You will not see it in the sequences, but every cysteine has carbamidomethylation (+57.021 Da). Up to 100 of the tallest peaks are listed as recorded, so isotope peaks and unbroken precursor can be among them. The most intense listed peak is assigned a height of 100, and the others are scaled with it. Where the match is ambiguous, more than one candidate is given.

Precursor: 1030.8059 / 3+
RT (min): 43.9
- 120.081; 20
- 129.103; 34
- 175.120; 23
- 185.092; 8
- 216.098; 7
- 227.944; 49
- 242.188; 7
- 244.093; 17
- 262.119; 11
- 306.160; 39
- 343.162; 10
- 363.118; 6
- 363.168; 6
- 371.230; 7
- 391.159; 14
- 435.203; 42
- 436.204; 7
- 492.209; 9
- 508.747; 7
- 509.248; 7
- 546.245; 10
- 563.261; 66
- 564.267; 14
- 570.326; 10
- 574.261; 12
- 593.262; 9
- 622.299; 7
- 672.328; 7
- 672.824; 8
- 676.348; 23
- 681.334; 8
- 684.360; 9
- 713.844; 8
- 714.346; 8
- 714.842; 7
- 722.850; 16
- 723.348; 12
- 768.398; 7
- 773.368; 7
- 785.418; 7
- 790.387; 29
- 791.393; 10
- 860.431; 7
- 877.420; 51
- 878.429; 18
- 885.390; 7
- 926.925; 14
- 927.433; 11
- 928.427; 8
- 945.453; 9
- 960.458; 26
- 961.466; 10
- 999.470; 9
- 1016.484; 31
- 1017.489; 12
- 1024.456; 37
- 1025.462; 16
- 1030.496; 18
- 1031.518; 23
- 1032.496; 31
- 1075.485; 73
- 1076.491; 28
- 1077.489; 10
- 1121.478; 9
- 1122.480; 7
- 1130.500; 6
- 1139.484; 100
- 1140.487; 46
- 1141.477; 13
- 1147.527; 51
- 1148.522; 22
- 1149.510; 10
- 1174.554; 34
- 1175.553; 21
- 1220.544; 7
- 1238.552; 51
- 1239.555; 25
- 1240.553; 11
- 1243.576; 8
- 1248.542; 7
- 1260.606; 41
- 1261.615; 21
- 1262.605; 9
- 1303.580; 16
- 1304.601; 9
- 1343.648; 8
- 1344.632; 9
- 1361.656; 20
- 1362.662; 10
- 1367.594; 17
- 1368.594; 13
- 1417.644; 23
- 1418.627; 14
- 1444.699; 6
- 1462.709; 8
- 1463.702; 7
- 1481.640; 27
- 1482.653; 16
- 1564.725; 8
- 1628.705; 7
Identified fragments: y1 +R 175.120 | y2 +M 306.160 | y3 +E 435.203 | y4 +Q 563.261 | y5 +I 676.348 | y6 +N 790.387 | y7 +S 877.420 | y8 +M[Oxidation] 1024.456 | y9 +D 1139.484 | y10 +V 1238.552 | y11 +E 1367.594 | y12 +N 1481.640 | y13 +F 1628.705 | b2 +LK 242.188 | b3 +E 371.230 | b5 +AQ 570.326 | b7 +NT 785.418 | b8 +C 945.453 | b9 +A 1016.484 | b9 2+ 508.747 | b10 +M 1147.527 | b10 2+ 574.261 | b11 +L 1260.606 | b12 +T 1361.656 | b12 2+ 681.334 | b13 +T 1462.709 | b16 2+ +FNE 926.925 | y6-NH3 773.368 | y8-CH4SO 960.458 | y9-CH4SO 1075.485 | y9-H2O 1121.478 | y10-CH4SO 1174.554 | y10-H2O 1220.544 | y12-CH4SO 1417.644 | b7-NH3 768.398 | b10-NH3 1130.500 | b11-NH3 1243.576 | b11-NH3 2+ 622.299 | b12-H2O 1343.648 | b12-NH3 1344.632 | b12-H2O 2+ 672.328 | b12-NH3 2+ 672.824 | b13-H2O 1444.699 | b13-H2O 2+ 722.850 | internal-NT 216.098 | internal-NE 244.093 | internal-FN 262.119 | internal-NEV 343.162 | internal-CAM 363.118 | internal-TFN 363.168 | internal-FNE 391.159 | internal-TFNE 492.209 | immonium F 120.081 | y3 iso1 436.204 | b9 2+ iso1 509.248 | y4 iso1 564.267 | b13-H2O 2+ iso1 723.348 | y6 iso1 791.393 | y7 iso1 878.429 | b16 2+ iso1 927.433 | y8-CH4SO iso1 961.466 | b9 iso1 1017.489 | y8 iso1 1025.462 | y9-CH4SO iso1 1076.491 | y9-CH4SO iso2 1077.489 | y9-H2O iso1 1122.480 | y9 iso1 1140.487 | b10 iso1 1148.522 | y10-CH4SO iso1 1175.553 | y10 iso1 1239.555 | y10 iso2 1240.553 | b11 iso1 1261.615 | b12 iso1 1362.662 | y11 iso1 1368.594 | b13 iso1 1463.702 | y12 iso1 1482.653
Best hit: LKEAQNTCAMLTTFNEVDM[Oxidation]SNIQEMR (highly likely) / KLEAQNTCAMLTTFNEVDM[Oxidation]SNIQEMR (less likely)
PTMs: oxidation on M19
Chemical formula: C126H208N36O46S4
Theoretical neutral mass: 3089.3926 Da
Precursor mass error: +1.0 ppm
Share of listed intensity explained: 82%
Bonds covered: 22 of 25
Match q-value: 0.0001
From protein: Dihydrolipoyllysine-residue succinyltransferase component of 2-oxoglutarate dehydrogenase complex, mitochondrial (Dlst, Q9D2G2)
Species: Mus musculus
Stretches of unproven order: L1-K2, A4-Q5, N6-T7

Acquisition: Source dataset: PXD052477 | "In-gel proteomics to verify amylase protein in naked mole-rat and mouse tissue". The study covers Mus musculus and Heterocephalus glaber. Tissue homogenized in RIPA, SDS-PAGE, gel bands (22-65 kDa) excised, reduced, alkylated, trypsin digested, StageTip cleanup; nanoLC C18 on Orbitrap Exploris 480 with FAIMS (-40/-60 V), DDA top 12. Recorded for this sample: extract: in-gel tryptic digest. Digestion: trypsin. Spectra from Orbitrap Exploris 480, fragmentation method HCD.